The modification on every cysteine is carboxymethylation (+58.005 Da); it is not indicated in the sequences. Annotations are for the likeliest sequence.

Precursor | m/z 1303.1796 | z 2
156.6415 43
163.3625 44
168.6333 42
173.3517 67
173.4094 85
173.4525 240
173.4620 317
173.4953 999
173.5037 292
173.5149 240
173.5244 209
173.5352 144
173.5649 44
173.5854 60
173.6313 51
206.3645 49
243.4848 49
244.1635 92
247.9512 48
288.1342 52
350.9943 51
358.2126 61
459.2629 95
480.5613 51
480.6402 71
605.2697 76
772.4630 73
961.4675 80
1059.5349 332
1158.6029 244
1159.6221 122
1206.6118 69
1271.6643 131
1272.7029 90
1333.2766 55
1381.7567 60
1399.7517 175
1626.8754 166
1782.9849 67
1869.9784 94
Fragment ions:
244.1635	y2
358.2126	y3
459.2629	y4
772.4630	y7
1059.5349	y10
1158.6029	y11
1271.6643	y12
1399.7517	y13
1626.8754	y15
1782.9849	y17
1869.9784	y18
1159.6221	y22++
288.1342	b2
1206.6118	b11
1381.7567	y13-H2O
605.2697	b5-H2O
961.4675	b9-H2O
Assignment: TWTSFLSGVNIQIVGDDLTVTNPK, confident
Modified residues: none | Chemical formula: C117H185N29O38 | Error: +0.4 ppm | Cleavages seen: 12 of 23 | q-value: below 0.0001

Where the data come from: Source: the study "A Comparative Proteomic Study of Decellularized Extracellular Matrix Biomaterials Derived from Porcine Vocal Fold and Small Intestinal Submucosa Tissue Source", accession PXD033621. The sample comes from Sus scrofa. Sample details: material: vocal fold; treatment: native (not decellularized). Digestion protease: trypsin. The mass spectrometer used for acquisition was Orbitrap Fusion.